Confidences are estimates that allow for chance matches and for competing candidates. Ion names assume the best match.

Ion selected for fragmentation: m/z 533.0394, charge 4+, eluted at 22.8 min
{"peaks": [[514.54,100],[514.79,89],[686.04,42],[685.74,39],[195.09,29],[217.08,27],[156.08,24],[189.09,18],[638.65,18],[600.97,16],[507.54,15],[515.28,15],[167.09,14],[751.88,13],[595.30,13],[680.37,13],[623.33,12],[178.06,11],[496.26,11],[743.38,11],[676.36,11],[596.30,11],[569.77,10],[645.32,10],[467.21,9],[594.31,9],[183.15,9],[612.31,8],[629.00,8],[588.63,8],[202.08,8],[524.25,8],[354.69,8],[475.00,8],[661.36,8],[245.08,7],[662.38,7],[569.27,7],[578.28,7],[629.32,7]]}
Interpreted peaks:
202.08  b2+
467.21  b4+
595.30  b5+
354.69  b6++
743.38  b14++
578.28  b5-NH3+
569.27  b11-NH3++
612.31  b12-H2O++
569.77  b11-NH3++ isotope
596.30  b5+ isotope
Peptide candidates:
- SNHQKISSGKSSPFKVSPLT (90%)
Calculated monoisotopic mass: 2128.1277 Da
Explained intensity: 13%
Order taken from the database: S1-N2, H3-Q4, S7-F14, K15-T20

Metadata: Material from Homo sapiens was analysed. Sample conditions: material: blood serum; clinical group: healthy; extract: endogenous peptides (below 10 kDa ultrafiltrate, C18 desalted). Proteolytic digestion was not part of the sample preparation. Analysis was carried out on Q Exactive HF.